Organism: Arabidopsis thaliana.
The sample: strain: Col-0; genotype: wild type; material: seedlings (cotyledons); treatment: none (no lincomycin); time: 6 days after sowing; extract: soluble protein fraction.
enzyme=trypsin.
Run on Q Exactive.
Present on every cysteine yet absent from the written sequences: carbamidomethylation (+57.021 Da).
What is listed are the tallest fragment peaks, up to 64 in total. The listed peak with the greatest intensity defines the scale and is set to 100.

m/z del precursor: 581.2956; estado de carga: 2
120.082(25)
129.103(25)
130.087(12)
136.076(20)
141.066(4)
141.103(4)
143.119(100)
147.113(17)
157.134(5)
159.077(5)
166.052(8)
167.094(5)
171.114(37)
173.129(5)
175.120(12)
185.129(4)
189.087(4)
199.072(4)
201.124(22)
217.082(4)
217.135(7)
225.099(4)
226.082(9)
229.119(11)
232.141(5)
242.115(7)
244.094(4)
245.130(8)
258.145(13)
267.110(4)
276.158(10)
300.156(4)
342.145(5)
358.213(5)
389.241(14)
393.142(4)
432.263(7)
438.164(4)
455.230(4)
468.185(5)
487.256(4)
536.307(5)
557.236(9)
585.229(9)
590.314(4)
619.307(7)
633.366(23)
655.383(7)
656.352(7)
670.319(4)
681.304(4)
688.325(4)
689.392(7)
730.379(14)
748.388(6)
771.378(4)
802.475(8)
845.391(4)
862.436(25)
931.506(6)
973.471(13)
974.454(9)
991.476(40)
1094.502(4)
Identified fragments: 120.082 = Imm-F; 129.103 = y1-H2O; 130.087 = y1-NH3; 143.119 = a2; 147.113 = y1; 171.114 = b2; 201.124 = internal VE-CO; 217.135 = internal PF-CO; 226.082 = internal EN-H2O; 229.119 = internal VE; 244.094 = internal EN; 245.130 = internal PF; 258.145 = y2-H2O; 276.158 = y2; 300.156 = b3; 358.213 = internal PFL; 389.241 = y3; 487.256 = internal PFLE; 536.307 = y4; 633.366 = y5; 730.379 = y6-H2O; 748.388 = y6; 845.391 = y7-NH3; 862.436 = y7; 973.471 = y8-H2O; 974.454 = y8-NH3; 991.476 = y8
Sequences that fit: {"AVENS(+27.99)PFLEK": "highly likely"}
Molecular formula: C52H80N12O18 | Theoretical neutral mass: 1160.5714 Da | Precursor error: +4.6 ppm | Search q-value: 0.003 | Neutral mass: 1160.577 Da | Order not shown by the fragments: A1-V2